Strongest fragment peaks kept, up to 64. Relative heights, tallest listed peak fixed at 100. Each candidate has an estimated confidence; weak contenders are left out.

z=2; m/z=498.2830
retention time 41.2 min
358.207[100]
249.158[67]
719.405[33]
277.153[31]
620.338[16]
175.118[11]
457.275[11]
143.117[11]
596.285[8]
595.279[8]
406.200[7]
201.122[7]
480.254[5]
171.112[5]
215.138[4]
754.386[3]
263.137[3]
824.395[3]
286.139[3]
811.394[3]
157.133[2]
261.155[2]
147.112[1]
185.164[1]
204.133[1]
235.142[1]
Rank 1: YLVYVPGGK (0.99)
Theoretical neutral mass: 994.5488 Da
Cleavages seen: 7 of 8
Precursor neutral mass: 994.551 Da
Annotation: 358.207 = y4, 249.158 = a2, 719.405 = y7, 277.153 = b2, 620.338 = y6, 457.275 = y5, 263.137 = int VY, 261.155 = y3, 147.112 = y1, 204.133 = y2, 235.142 = int VY-CO

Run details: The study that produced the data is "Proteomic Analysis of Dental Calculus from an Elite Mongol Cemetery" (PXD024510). Proteolytic enzyme: trypsin. Instrument: Q Exactive.